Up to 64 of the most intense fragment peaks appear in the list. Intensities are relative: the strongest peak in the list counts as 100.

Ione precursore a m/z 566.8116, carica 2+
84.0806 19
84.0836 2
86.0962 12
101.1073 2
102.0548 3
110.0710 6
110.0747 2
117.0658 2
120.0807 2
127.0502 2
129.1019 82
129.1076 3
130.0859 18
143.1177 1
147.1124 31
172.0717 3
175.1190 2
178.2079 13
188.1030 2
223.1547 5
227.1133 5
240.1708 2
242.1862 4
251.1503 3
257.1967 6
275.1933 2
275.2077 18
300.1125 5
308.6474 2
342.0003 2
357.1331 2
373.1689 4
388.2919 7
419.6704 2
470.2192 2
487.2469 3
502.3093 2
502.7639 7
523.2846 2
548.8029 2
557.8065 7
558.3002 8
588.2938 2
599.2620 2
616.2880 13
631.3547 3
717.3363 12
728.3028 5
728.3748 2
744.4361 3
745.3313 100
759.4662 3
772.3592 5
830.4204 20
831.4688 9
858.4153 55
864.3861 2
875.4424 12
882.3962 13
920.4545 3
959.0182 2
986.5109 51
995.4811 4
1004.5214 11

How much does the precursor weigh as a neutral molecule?
(m/z − 1.00728) × 2 = 1131.609 Da.

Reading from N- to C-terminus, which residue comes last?
Residue: lysine (K).

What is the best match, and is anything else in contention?
(ac)-AM(ox)KNNQIKK (prob. 95%)

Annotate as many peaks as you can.
- 84.0806: Imm-K-NH3
- 86.0962: Imm-L/I
- 101.1073: Imm-K
- 129.1019: y1-H2O+
- 130.0859: y1-NH3+
- 147.1124: y1+
- 242.1862: internal IK
- 257.1967: y2-H2O+
- 275.2077: y2+
- 373.1689: b6++
- 388.2919: y3+
- 557.8065: p-H2O++
- 558.3002: p-NH3++
- 599.2620: b5-H2O+
- 717.3363: a6+
- 728.3028: b6-NH3+
- 744.4361: y6+
- 745.3313: b6+
- 830.4204: a7+
- 858.4153: b7+
- 986.5109: b8+

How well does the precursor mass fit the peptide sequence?
That is an error of +1.4 ppm, since the calculated m/z is 566.8108.

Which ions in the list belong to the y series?
y1, y2, y3 and y6.

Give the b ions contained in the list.
b6, b7 and b8.